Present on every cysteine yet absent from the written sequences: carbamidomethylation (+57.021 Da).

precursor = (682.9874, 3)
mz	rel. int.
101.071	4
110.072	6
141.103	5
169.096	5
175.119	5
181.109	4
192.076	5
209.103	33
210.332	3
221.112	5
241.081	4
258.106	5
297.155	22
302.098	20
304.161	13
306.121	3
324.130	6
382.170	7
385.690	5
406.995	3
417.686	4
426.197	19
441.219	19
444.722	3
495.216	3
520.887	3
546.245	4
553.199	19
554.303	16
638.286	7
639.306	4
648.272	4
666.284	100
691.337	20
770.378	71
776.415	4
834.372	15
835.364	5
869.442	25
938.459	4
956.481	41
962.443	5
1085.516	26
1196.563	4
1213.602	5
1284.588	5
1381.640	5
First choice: AHDDNLPAQESVSELHER
Assignment confidence: 99%
Precursor mass error: +0.1 ppm
Backbone bonds with an ion: 14 of 17
Precursor neutral mass: 2045.940 Da
Order not fixed by the main ion series: A1-H2, D4-N5, S13-E14
Fragment annotation:
175.119 → y1
304.161 → y2
441.219 → y3
221.112 → y3^2
554.303 → y4
770.378 → y6
385.690 → y6^2
869.442 → y7
956.481 → y8
1085.516 → y9
1213.602 → y10
691.337 → y12^2
209.103 → b2
324.130 → b3
553.199 → b5
666.284 → b6
382.170 → b7^2
834.372 → b8
417.686 → b8^2
962.443 → b9
546.245 → b10^2
938.459 → y8-18
1196.563 → y10-17
306.121 → b3-18
648.272 → b6-18
181.109 → a2
638.286 → a6
141.103 → internal PA-28
169.096 → internal PA
258.106 → internal QE
297.155 → internal PAQ
426.197 → internal PAQE
101.071 → Q immonium
110.072 → H immonium

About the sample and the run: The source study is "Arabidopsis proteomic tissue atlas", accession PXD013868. Organism(s): Arabidopsis thaliana. Atlas of the proteome and phosphoproteome of 30 tissues of Arabidopsis thaliana Col-0, with protein complex profiling by size-exclusion chromatography in leaf, flower and root, and a seed protein chase experiment with cycloheximide or MG132 over 8 to 24 h. Each sample was deeply fractionated offline, so runs are fractions of samples. The sample: strain: Columbia-0; genotype: wild type. The enzyme used for digestion was trypsin. The peptide ions were fragmented by HCD; the mass spectrometer was Q Exactive HF.